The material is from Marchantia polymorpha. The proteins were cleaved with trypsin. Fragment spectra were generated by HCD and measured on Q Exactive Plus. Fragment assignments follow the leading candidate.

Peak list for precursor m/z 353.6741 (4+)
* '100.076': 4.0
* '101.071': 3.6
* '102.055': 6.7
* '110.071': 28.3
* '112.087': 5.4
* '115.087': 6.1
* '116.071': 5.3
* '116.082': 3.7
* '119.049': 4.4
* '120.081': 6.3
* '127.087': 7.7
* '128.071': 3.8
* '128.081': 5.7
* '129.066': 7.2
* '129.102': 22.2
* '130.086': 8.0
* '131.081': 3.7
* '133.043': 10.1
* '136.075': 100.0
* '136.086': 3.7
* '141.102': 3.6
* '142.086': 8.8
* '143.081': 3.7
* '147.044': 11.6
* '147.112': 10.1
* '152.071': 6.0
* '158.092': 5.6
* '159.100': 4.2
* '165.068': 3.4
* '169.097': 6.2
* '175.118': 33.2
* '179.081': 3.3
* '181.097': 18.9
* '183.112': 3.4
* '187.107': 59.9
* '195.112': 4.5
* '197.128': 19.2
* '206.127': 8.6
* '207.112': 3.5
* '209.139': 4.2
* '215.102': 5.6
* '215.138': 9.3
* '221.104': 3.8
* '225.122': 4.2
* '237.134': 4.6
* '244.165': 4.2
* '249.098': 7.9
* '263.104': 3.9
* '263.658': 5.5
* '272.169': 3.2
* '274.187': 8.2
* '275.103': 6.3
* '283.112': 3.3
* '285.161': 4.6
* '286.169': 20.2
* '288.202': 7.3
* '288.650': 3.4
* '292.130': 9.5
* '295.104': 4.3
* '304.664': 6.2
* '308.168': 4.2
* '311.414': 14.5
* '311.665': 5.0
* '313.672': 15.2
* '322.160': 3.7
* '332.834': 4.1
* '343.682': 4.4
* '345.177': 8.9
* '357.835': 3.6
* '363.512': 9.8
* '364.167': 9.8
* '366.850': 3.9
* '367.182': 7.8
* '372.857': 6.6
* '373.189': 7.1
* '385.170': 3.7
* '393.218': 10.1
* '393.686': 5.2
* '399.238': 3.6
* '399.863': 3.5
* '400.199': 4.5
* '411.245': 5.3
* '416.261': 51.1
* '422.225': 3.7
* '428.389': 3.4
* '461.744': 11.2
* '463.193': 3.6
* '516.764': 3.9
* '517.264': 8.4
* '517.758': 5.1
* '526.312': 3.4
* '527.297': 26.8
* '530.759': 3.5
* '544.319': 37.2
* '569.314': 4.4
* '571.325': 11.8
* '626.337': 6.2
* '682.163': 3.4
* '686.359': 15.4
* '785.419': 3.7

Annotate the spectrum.
101.07: imm. Q, 110.07: imm. H, 112.09: imm. R-17, 129.10: y1-18, 130.09: y1-17, 147.11: y1, 187.11: a2, 215.10: b2, 244.17: y2, 286.17: y5(2+), 308.17: y8(3+), 343.68: y6(2+), 393.22: y7(2+), 399.86: y10(3+), 400.20: y10(3+)+i, 461.74: y8(2+), 516.76: y9-18(2+), 517.26: y9-17(2+), 571.33: y5, 686.36: y6, 785.42: y7

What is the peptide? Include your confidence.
{"DVM(ox)QHVDGNRPK": 0.99}

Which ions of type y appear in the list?
y1, y2, y5, y6, y7, y8 and y10.